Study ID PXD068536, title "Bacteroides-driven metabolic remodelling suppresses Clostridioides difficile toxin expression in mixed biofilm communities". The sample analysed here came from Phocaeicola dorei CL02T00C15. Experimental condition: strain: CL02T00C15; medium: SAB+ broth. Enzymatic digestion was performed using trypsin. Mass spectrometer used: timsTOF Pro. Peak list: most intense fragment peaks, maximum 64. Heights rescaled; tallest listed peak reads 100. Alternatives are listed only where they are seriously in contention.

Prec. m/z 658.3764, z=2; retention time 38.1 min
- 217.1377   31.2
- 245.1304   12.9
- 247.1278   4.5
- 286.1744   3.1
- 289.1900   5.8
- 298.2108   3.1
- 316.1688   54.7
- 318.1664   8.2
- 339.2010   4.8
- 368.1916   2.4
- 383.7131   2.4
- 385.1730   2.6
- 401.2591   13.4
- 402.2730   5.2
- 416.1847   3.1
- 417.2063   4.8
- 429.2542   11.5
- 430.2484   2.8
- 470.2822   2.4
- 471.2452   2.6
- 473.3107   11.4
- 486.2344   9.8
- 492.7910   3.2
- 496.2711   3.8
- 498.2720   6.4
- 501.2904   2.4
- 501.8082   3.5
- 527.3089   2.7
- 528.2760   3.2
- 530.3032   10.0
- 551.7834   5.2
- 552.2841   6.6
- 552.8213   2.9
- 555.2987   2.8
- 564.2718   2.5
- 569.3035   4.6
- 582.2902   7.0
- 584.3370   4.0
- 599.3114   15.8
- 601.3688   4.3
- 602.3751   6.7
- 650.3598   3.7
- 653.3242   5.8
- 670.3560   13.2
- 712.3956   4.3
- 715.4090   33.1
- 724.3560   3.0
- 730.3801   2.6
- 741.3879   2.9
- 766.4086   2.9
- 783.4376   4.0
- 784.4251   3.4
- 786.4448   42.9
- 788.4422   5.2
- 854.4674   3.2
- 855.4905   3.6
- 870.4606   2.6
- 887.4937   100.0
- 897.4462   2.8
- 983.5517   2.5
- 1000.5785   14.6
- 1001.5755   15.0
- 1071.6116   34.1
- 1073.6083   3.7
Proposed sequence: MIAITANQAIAAK
Confidence: secure, 99%
Calculated mass: 1314.7330 Da | Mass error: +4.0 ppm | Explained intensity: 69% | Cleavages seen: 9 of 12 | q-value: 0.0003 | Protein match: Phosphate acetyltransferase (pta, A0AAP2H308) | Protein positions: 322-334 | Observed mass: 1314.738 Da | Order not shown by the fragments: M1-I2, A11-K13
Peak annotations: y9 887.4937 | b3 316.1688 | y8 786.4448 | y11 1071.6116 | y7 715.4090 | a2 217.1377 | y10+i 1001.5755 | y10 1000.5785 | a4 401.2591 | b2 245.1304 | b4 429.2542 | y5 473.3107 | b5 530.3032 | y3 289.1900 | y4 402.2730 | y6 601.3688 | y6-NH3 584.3370 | int IAI 298.2108 | int AIT 286.1744 | b9-NH3 897.4462 | y11-H2O²⁺ 527.3089 | y9-NH3 870.4606 | y10-NH3 983.5517